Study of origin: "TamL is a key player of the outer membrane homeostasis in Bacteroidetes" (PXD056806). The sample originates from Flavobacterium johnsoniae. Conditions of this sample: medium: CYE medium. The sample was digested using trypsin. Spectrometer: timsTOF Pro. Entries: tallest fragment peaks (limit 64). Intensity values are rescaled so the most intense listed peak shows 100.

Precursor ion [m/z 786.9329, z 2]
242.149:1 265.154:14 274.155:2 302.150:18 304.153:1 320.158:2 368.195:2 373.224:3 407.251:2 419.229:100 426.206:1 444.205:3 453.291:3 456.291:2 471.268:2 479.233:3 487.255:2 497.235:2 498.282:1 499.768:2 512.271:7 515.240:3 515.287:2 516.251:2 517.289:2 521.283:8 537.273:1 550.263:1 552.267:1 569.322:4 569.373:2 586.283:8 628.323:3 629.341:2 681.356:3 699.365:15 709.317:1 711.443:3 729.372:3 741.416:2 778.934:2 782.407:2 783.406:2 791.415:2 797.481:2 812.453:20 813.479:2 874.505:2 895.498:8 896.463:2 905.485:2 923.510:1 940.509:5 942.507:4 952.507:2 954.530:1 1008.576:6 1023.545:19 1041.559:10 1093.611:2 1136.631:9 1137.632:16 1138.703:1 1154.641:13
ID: APSSTAALLQTIPGFV (0.99)
Modifications: none
Mass error: -3.0 ppm
Share of listed intensity explained: 66%
Measured neutral mass: 1571.851 Da
Peptide ends: one end was not made by the enzyme
Annotated peaks:
242.149 1 LQ internal
265.154 14 y2
274.155 2 ?
302.150 18 PGF internal
304.153 1 ?
320.158 2 ?
368.195 2 ?
373.224 3 ?
407.251 2 ?
419.229 100 y4
426.206 1 ?
444.205 3 b5
453.291 3 ?
456.291 2 ?
471.268 2 ?
479.233 3 ?
487.255 2 ?
497.235 2 b6-H2O
498.282 1 ?
499.768 2 ?
512.271 7 ?
515.240 3 b6
515.287 2 ?
516.251 2 ?
517.289 2 ?
521.283 8 ?
537.273 1 ?
550.263 1 ?
552.267 1 ?
569.322 4 ?
569.373 2 ?
586.283 8 b7
628.323 3 ?
629.341 2 ?
681.356 3 b8-H2O
699.365 15 b8
709.317 1 ?
711.443 3 ?
729.372 3 ?
741.416 2 ?
778.934 2 ?
782.407 2 ?
783.406 2 ?
791.415 2 ?
797.481 2 ?
812.453 20 b9
813.479 2 ?
874.505 2 y8
895.498 8 ?
896.463 2 ?
905.485 2 ?
923.510 1 ?
940.509 5 b10
942.507 4 ?
952.507 2 ?
954.530 1 ?
1008.576 6 ?
1023.545 19 b11-H2O
1041.559 10 b11
1093.611 2 ?
1136.631 9 b12-H2O
1137.632 16 ?
1138.703 1 ?
1154.641 13 b12